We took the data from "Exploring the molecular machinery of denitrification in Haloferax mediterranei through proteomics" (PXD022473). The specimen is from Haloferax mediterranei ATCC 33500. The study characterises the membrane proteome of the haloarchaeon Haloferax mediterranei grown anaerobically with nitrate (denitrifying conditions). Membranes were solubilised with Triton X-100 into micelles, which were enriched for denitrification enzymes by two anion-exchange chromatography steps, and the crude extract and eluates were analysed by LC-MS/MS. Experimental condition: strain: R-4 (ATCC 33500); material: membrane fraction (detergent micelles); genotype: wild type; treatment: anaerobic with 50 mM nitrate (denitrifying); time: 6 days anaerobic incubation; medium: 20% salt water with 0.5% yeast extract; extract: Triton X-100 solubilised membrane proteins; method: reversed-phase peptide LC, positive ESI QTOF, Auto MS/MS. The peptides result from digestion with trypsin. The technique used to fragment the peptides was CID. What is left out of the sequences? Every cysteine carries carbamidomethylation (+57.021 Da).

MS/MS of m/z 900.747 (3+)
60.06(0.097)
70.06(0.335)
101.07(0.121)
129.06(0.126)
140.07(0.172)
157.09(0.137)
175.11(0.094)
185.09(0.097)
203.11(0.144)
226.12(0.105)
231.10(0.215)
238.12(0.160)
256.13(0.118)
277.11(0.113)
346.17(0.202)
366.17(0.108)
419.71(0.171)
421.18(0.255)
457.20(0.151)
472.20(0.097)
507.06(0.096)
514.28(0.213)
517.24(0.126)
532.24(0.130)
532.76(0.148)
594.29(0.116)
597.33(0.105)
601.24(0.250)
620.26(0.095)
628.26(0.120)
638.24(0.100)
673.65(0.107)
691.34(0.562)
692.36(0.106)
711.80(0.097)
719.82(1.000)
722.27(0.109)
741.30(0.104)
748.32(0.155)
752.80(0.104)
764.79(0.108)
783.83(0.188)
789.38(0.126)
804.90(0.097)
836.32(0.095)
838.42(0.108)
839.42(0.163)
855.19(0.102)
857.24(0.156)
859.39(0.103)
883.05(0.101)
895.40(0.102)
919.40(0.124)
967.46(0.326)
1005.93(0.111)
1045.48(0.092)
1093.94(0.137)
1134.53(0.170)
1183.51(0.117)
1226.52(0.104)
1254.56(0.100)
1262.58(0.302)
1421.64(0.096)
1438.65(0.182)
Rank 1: TELGIEYQEAQPSASEEFPQYQR
Chance of being right: 0.90
Next best: none found
PTMs: none
Source protein: ABC transporter (HFX_1477, I3R4M5)
Position in protein: 85-107
Organism: Haloferax mediterranei
Order not shown by the fragments: T1-E2, L3-I5, E6-A10, P12-S13, S15-E16, Q20-R23
Fragment matches:
ion	m/z
y4	594.29
y5 +P	691.34
y5^2+	346.17
y6 +F	838.42
y6^2+	419.71
y7 +E	967.46
y9 +SE	1183.51
y10 +A	1254.56
y12 +PS	1438.65
y12^2+	719.82
b2 +TE	231.10
b5 +LGI	514.28
b10	1134.53
b11 +Q	1262.58
y12-NH3	1421.64
b9-H2O	1045.48
a2	203.11
internal PSA-H2O	238.12
internal PSA	256.13
internal EF	277.11
internal QEAQ	457.20
internal PSASE	472.20
internal PSASEE	601.24
imm P	70.06
imm Q	101.07